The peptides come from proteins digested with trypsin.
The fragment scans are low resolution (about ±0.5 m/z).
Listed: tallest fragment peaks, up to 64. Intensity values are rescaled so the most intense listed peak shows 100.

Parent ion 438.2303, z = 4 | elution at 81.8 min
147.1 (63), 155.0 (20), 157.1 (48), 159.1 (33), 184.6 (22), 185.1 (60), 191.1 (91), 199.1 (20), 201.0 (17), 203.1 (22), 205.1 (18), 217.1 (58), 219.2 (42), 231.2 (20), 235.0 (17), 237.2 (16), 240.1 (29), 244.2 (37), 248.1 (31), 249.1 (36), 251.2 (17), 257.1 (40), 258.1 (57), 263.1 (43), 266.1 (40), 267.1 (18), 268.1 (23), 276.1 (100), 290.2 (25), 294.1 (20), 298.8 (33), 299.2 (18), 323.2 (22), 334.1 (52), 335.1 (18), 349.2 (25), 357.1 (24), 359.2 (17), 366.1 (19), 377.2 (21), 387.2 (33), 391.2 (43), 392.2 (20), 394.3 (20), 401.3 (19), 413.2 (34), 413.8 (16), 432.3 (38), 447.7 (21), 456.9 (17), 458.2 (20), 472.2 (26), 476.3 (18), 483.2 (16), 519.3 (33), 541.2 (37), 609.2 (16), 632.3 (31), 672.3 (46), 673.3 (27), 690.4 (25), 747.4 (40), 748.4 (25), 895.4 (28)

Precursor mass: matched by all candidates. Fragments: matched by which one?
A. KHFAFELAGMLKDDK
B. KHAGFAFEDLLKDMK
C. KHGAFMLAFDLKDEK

C

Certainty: 0.99
Fragment assignments: {"276.1": "y(2)", "147.1": "y(1)", "672.3": "b(6)", "391.2": "y(3)", "747.4": "y(6)", "266.1": "b(2)", "541.2": "b(5)", "519.3": "y(4)", "248.1": "b(2)-18", "632.3": "y(5)", "748.4": "y(6) 13C", "323.2": "b(3)", "377.2": "b(4)-17", "447.7": "y(7)^2", "394.3": "b(4)", "483.2": "y(8)^2"}